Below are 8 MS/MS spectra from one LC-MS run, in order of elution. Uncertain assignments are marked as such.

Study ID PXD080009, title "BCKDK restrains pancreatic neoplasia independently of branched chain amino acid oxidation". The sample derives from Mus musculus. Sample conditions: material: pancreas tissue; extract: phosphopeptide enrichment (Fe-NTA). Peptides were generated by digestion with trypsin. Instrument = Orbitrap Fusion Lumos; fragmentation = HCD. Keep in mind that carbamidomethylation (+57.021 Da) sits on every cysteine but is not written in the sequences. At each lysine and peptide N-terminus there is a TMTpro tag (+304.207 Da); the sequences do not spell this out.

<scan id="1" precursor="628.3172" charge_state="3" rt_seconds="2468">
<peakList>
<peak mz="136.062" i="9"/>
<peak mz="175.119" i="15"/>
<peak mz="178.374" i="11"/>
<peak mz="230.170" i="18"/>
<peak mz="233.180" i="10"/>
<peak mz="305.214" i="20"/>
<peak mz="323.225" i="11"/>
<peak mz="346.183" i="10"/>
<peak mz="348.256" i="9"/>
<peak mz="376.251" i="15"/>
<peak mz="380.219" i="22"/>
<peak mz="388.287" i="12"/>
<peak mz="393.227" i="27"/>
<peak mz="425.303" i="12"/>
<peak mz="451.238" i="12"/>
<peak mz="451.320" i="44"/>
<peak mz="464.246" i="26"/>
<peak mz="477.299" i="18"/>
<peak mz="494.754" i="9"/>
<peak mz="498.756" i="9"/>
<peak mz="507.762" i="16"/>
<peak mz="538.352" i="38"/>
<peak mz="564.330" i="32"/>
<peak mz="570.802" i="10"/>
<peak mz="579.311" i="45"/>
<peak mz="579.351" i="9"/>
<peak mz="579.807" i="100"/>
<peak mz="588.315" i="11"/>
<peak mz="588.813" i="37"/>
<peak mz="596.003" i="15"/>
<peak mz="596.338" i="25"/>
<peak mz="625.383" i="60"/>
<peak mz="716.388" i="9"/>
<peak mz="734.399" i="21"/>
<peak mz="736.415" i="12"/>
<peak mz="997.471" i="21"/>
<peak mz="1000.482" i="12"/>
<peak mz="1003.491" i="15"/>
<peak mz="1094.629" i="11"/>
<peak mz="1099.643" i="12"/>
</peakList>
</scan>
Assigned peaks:
- 451.32: y1 +K
- 538.35: y2 +S
- 625.38: y3 +S
- 376.25: b1 +A
- 477.30: b2 +T
- 564.33: b3 +S
- 736.42: y4-NH3
- 734.40: b5-H3PO4
- 348.26: a1
- 305.21: cleaved tag
Shortlist:
1. ATSTS[Phospho]PNSQSSK, probability 0.80
2. ATST[Phospho]SPNSQSSK, probability 0.15
Protein match: Protein PRRC2C (Prrc2c, Q3TLH4)

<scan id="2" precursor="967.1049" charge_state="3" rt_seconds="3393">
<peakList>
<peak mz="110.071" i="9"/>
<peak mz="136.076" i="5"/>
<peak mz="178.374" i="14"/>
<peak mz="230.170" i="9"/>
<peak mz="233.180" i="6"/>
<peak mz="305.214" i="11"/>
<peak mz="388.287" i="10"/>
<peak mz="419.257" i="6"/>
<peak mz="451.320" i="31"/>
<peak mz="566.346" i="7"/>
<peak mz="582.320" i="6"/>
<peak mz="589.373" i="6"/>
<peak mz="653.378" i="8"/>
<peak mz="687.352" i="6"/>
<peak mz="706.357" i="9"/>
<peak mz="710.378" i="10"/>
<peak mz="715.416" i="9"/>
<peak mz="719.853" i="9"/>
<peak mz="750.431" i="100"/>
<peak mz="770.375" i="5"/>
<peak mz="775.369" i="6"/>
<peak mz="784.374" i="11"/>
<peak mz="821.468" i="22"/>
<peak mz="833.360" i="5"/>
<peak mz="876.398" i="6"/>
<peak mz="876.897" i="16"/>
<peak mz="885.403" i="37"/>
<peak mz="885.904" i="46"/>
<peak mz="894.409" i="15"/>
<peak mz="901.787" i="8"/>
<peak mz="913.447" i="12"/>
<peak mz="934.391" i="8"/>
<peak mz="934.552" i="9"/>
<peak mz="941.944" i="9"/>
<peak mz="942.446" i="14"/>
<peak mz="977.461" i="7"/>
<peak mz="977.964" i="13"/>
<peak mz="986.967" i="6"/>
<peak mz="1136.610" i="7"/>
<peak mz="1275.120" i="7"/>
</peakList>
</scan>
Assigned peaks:
- 451.32: y1 +K
- 566.35: y2 +D
- 653.38: y3 +S
- 750.43: y4 +P
- 821.47: y5 +A
- 934.55: y6 +L
- 1136.61: y8 +SD
- 589.37: b2 +QR
- 715.42: b4-H3PO4
- 833.36: b12-H3PO4 2+
- 934.39: b14-H3PO4 2+
- 110.07: imm H
- 305.21: cleaved tag
Shortlist:
1. QRGS[Phospho]ETGS[Phospho]ETHESDLAPSDK, probability 0.45
2. QRGS[Phospho]ETGSET[Phospho]HESDLAPSDK, probability 0.25
3. QRGS[Phospho]ET[Phospho]GSETHESDLAPSDK, probability 0.20
Protein match: Protein PRRC2A (Prrc2a, Q7TSC1)

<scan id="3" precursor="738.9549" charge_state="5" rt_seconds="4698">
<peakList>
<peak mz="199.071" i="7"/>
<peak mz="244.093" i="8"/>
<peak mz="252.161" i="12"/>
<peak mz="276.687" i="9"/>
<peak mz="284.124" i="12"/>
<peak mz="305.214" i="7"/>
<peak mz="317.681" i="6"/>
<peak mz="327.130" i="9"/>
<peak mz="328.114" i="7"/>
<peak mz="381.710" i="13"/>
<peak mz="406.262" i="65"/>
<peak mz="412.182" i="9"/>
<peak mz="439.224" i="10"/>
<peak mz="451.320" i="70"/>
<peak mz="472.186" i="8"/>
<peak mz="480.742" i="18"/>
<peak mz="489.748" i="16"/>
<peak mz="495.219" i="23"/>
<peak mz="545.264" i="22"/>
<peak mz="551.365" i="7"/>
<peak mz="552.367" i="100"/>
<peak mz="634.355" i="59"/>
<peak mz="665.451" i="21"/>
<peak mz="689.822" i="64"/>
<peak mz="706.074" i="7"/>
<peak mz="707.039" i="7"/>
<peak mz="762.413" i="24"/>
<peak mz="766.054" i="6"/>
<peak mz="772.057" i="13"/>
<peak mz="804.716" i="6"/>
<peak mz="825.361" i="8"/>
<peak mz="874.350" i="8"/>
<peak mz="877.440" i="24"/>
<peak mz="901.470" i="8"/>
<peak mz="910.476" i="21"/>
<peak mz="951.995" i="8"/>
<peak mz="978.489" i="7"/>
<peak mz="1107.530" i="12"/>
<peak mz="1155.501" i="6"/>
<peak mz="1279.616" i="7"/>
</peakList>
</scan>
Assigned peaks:
- 451.32: y1 +K
- 552.37: y2 +T
- 276.69: y2 2+
- 665.45: y3 +L
- 910.48: y15 2+
- 804.72: y20 3+
- 406.26: b1 +T
- 634.36: b3 +PM
- 762.41: b4 +Q
- 877.44: b5 +D
- 978.49: b6 +T
- 1107.53: b7 +E
- 1279.62: b9 +AT
- 901.47: y15-H2O 2+
- 952.00: y16-H3PO4 2+
- 244.09: internal QD
- 284.12: internal PGE
- 412.18: internal PGEQ
- 472.19: internal PMQD
- 305.21: cleaved tag
Shortlist:
1. TPMQDTEATPGEQT[Phospho]PDRPQSGSGGSELTK, probability 0.55
2. TPMQDTEATPGEQTPDRPQSGSGGS[Phospho]ELTK, probability 0.10
3. TPMQDTEATPGEQTPDRPQS[Phospho]GSGGSELTK, probability 0.10
4. TPMQDTEATPGEQTPDRPQSGS[Phospho]GGSELTK, probability 0.10
Protein match: Class A basic helix-loop-helix protein 15 (Bhlha15, Q9QYC3)

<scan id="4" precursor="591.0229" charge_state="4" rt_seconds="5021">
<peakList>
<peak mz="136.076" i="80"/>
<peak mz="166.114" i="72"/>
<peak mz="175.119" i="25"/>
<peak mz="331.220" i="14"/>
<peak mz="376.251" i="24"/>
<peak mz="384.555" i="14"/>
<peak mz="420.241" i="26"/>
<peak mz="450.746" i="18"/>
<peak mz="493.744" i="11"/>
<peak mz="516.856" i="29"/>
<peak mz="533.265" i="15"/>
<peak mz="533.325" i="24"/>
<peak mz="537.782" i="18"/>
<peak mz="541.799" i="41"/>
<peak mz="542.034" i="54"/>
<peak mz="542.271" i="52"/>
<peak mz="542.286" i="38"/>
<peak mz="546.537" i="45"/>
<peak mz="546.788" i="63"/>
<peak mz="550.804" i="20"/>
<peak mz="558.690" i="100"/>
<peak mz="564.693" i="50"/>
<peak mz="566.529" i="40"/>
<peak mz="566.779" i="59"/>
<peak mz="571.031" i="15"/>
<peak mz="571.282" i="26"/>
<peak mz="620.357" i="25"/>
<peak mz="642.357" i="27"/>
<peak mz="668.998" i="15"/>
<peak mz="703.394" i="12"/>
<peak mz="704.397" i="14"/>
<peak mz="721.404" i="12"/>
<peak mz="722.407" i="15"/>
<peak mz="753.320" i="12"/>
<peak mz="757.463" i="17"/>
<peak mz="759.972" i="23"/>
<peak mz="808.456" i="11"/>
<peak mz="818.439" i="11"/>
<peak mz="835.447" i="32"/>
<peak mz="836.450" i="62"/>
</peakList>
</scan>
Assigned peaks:
- 175.12: y1 +R
- 331.22: y2 +R
- 166.11: y2 2+
- 493.74: y7 2+
- 542.27: y8 2+ +P
- 376.25: b1 +A
- 533.27: y8-H2O 2+
- 450.75: b6-H3PO4 2+
- 566.53: parent-H3PO4 4+
- 753.32: internal PPWEQD
- 566.78: parent-H3PO4 4+ iso1
Shortlist:
1. APS[Phospho]DRSLS[Phospho]PPWEQDRR, probability 0.50
2. APSDRS[Phospho]LS[Phospho]PPWEQDRR, probability 0.35
Protein match: Melanoma inhibitory activity protein 2 (Mia2, Q91ZV0)

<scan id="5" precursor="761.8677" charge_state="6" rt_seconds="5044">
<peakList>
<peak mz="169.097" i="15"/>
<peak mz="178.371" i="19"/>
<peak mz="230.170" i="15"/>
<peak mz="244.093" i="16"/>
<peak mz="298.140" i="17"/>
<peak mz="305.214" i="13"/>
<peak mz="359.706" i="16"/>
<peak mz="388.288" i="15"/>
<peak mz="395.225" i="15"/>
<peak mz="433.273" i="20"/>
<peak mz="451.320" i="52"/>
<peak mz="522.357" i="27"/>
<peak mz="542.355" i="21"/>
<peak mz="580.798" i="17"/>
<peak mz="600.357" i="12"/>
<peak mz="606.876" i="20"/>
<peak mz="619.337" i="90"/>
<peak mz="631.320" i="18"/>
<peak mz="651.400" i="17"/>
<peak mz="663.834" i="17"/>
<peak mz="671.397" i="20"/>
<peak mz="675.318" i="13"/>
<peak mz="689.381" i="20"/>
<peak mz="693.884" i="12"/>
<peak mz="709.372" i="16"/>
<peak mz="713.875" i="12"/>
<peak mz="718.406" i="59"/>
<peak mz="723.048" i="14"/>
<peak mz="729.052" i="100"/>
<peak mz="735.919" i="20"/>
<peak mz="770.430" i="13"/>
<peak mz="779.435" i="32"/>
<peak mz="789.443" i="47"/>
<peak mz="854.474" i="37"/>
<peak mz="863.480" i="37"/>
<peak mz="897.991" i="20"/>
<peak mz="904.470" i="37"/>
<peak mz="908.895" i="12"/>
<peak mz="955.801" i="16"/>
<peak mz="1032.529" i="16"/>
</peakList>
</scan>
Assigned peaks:
- 451.32: y1 +K
- 522.36: y2 +A
- 651.40: y3 +E
- 542.36: y4 2+ +K
- 606.88: y5 2+ +E
- 671.40: y6 2+ +E
- 735.92: y7 2+ +E
- 779.44: y8 2+ +S
- 863.48: y10 2+ +PA
- 433.27: b1 +Q
- 619.34: b3 +AD
- 718.41: b4 +V
- 789.44: b5 +A
- 904.47: b6 +D
- 1032.53: b7 +Q
- 770.43: y8-H2O 2+
- 854.47: y10-H2O 2+
- 897.99: y11-H3PO4 2+
- 169.10: internal PA
- 244.09: internal DQ
- 298.14: internal PAE
- 305.21: cleaved tag
Shortlist:
1. QADVADQQTTELPAENGETENQS[Phospho]PASEEEKEAK, probability 0.75
2. QADVADQQTTELPAENGETENQSPAS[Phospho]EEEKEAK, probability 0.20
Protein match: Non-histone chromosomal protein HMG-14 (Hmgn1, P18608)

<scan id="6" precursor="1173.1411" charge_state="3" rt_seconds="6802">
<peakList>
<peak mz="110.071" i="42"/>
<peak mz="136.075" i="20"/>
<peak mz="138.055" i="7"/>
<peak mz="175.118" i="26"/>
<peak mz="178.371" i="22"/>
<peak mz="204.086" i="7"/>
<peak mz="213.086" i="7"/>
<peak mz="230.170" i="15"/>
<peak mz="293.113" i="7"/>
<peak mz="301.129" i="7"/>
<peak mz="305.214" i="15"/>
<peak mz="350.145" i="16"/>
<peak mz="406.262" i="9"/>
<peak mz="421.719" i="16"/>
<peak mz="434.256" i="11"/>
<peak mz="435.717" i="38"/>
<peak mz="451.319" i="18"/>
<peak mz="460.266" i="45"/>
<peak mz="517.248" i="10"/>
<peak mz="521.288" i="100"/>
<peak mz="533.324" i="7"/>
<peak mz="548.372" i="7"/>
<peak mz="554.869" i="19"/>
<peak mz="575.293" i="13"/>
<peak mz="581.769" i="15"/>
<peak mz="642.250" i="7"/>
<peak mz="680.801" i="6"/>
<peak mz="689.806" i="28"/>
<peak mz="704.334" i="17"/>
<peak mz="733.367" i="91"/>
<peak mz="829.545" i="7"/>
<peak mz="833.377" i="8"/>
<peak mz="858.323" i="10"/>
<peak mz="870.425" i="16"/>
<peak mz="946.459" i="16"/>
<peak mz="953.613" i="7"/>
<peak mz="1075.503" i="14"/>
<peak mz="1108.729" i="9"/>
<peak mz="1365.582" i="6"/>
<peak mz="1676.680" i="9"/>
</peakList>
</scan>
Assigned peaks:
- 175.12: y1 +R
- 460.27: y3 +WV
- 575.29: y4 +D
- 704.33: y5 +E
- 833.38: y6 +E
- 946.46: y7 +L
- 1075.50: y8 +E
- 406.26: b1 +T
- 521.29: b2 +D
- 733.37: b4 +PD
- 870.43: b5 +H
- 435.72: b5 2+
- 517.25: b6 2+ +Y
- 581.77: b7 2+ +E
- 689.81: b9 2+ +TD
- 1676.68: y14-H3PO4
- 680.80: b9-H2O 2+
- 213.09: internal DP
- 293.11: internal YE
- 301.13: internal HY
- 350.15: internal PDH
- 642.25: internal PDHYE
- 110.07: imm H
- 136.08: imm Y
- 305.21: cleaved tag
Shortlist:
1. TDPDHYETDYTTGGES[Phospho]CEELEEDWVR, probability 0.75
2. TDPDHYETDY[Phospho]TTGGESCEELEEDWVR, probability 0.10
3. TDPDHYETDYTT[Phospho]GGESCEELEEDWVR, probability 0.05
Protein match: Occludin (Ocln, Q61146)

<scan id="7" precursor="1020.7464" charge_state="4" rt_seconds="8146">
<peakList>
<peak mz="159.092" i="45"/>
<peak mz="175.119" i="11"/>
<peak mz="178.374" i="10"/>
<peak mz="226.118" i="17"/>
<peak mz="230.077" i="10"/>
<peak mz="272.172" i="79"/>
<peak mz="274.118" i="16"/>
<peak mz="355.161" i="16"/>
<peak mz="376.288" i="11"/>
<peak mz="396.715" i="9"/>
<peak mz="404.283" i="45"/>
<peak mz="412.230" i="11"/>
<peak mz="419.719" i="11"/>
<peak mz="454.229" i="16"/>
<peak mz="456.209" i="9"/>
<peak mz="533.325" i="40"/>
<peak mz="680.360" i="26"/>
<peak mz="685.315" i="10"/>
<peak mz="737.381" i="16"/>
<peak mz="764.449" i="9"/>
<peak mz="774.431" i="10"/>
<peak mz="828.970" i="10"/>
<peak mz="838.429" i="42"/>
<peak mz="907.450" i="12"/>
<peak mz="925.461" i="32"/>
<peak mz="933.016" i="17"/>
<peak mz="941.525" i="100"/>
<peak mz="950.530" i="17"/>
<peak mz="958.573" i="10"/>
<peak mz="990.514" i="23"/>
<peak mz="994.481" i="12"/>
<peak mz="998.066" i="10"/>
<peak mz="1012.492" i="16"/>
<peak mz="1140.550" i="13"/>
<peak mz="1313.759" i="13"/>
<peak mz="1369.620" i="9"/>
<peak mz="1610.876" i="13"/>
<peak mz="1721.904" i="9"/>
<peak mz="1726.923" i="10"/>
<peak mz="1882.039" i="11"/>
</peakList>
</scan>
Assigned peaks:
- 175.12: y1 +R
- 272.17: y2 +P
- 990.51: y14 2+
- 404.28: b1 +V
- 533.33: b2 +E
- 680.36: b3 +M[Oxidation]
- 737.38: b4 +G
- 838.43: b5 +T
- 925.46: b6 +S
- 1012.49: b7 +S
- 1140.55: b8 +Q
- 1369.62: b10 +ND
- 412.23: y4-H3PO4
- 958.57: y6-H3PO4
- 1313.76: y9-H3PO4
- 764.45: y11-H3PO4 2+
- 828.97: y12-H3PO4 2+
- 1882.04: y14-H3PO4
- 941.53: y14-H3PO4 2+
- 998.07: y15-H3PO4 2+
- 774.43: b5-CH4SO
- 907.45: b6-H2O
- 994.48: b7-H2O
- 376.29: a1
- 226.12: internal PQ
- 230.08: internal ND
- 274.12: internal SW
- 355.16: internal PQE
- 456.21: internal PQET
- 159.09: imm W
Shortlist:
1. VEM[Oxidation]GTSSQNDVDMSWIPQETLNQINKAS[Phospho]PR, probability 0.99
Formula: C157[13C]14H278N43[15N]4O61PS2 | Intensity explained: 85% | Protein match: Translocon-associated protein subunit alpha (Ssr1, Q9CY50)

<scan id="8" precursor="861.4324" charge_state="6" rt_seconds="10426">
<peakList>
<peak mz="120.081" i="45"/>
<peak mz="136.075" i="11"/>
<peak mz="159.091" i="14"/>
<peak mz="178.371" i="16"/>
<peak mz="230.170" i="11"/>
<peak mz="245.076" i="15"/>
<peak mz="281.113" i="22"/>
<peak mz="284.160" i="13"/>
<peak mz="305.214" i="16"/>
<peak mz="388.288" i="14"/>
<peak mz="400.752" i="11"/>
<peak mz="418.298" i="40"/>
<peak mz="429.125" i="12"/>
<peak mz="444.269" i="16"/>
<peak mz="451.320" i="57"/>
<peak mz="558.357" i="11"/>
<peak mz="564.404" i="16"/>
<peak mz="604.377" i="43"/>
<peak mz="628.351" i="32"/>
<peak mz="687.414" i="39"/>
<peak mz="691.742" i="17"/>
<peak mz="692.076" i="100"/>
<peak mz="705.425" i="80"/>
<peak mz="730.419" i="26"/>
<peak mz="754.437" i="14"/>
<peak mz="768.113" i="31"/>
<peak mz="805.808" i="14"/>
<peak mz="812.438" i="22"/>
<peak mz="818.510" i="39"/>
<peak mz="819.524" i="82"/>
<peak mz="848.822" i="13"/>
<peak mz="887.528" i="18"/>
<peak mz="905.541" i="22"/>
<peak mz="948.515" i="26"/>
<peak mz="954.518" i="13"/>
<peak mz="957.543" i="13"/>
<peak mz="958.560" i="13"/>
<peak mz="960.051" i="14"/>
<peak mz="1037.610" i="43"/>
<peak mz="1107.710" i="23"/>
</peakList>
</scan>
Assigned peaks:
- 451.32: y1 +K
- 564.40: y2 +L
- 819.52: y5 +PAS
- 1037.61: y13 2+
- 692.08: y13 3+
- 730.42: y14 3+ +D
- 768.11: y15 3+ +L
- 805.81: y16 3+ +L
- 848.82: y17 3+ +E
- 954.52: y20 3+ +DSD
- 418.30: b1 +L
- 604.38: b2 +W
- 705.43: b3 +T
- 818.51: b4 +L
- 905.54: b5 +S
- 687.41: b3-H2O
- 887.53: b5-H2O
- 958.56: b6-H2O
- 245.08: internal ED
- 159.09: imm W
- 305.21: cleaved tag
Shortlist:
1. LWTLSANDMEDDS[Phospho]VDLIDSDELLDPEDLKRPDPASLK, probability 0.40
2. LWTLSANDMEDDSVDLIDS[Phospho]DELLDPEDLKRPDPASLK, probability 0.35
3. LWTLS[Phospho]ANDMEDDSVDLIDSDELLDPEDLKRPDPASLK, probability 0.10
Protein match: Anamorsin (Ciapin1, Q8WTY4)